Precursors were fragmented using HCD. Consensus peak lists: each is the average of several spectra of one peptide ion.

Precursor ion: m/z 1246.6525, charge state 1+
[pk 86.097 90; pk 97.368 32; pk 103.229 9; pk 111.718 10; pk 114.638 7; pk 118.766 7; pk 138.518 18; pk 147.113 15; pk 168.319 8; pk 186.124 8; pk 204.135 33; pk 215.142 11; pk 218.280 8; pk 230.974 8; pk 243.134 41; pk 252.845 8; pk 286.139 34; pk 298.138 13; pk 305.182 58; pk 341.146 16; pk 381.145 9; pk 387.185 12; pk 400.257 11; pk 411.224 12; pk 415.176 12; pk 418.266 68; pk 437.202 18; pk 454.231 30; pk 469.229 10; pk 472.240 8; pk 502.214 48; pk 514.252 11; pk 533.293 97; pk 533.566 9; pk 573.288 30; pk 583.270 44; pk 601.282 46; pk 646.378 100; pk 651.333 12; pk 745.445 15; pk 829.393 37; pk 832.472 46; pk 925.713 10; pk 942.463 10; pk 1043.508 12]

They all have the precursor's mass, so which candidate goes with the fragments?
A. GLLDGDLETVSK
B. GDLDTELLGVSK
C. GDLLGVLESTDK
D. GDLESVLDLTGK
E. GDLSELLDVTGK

Which one? D, GDLESVLDLTGK.

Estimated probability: 99%
Peak identities: 147.11 (y1) | 204.14 (y2) | 305.18 (y3) | 418.27 (y4) | 533.29 (y5) | 646.38 (y6) | 745.45 (y7) | 832.47 (y8) | 286.14 (b3) | 502.21 (b5) | 601.28 (b6) | 829.39 (b8) | 186.12 (y2-H2O) | 400.26 (y4-H2O) | 583.27 (b6-H2O) | 573.29 (a6) | 215.14 (internal LT) | 243.13 (internal LE) | 387.19 (internal DLTG) | 86.10 (imm(L/I))